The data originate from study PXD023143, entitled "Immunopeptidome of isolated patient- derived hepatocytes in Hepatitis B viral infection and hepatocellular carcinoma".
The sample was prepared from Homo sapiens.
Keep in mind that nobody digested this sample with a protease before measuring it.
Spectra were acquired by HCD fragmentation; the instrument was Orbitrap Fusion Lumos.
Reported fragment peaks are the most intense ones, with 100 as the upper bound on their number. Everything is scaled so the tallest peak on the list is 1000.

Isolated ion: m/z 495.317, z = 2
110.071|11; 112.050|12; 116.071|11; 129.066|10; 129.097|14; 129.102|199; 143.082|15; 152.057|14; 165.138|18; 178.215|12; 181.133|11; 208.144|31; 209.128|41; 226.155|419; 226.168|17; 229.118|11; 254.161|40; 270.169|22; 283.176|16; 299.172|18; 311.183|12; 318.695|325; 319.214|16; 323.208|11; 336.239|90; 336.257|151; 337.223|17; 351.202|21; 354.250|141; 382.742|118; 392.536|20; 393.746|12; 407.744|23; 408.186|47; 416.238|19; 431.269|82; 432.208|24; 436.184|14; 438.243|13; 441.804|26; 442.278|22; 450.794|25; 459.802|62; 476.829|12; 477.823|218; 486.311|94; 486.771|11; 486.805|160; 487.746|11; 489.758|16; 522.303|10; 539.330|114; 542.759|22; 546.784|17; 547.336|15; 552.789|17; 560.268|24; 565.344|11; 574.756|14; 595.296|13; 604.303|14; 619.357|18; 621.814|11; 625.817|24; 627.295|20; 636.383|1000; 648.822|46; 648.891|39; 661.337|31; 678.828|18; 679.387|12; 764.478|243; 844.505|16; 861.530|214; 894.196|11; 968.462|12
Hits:
#1 KPKPPPVRA (almost certain)
Modified residues: none
Theoretical neutral mass: 988.6182 Da
Share of listed intensity explained: 68%
From protein: Calpain-7 (CAPN7, Q9Y6W3)
Organism: Homo sapiens
Order not fixed by the main ion series: V7-R8
Ions assigned:
- 636.383: y6
- 226.155: b2
- 318.695: y6++
- 764.478: y7
- 861.530: y8
- 486.805: parent-NH3++
- 354.250: b3
- 382.742: y7++
- 539.330: y5
- 486.311: parent-H2O++
- 336.239: b3-H2O
- 431.269: y8++
- 209.128: b2-NH3
- 208.144: b2-H2O
- 450.794: b8++
- 442.278: y4
- 270.169: y5++
- 619.357: y6-NH3
- 337.223: b3-NH3
- 844.505: y8-NH3
- 547.336: internal PPPVR
- 323.208: b6++
- 522.303: y5-NH3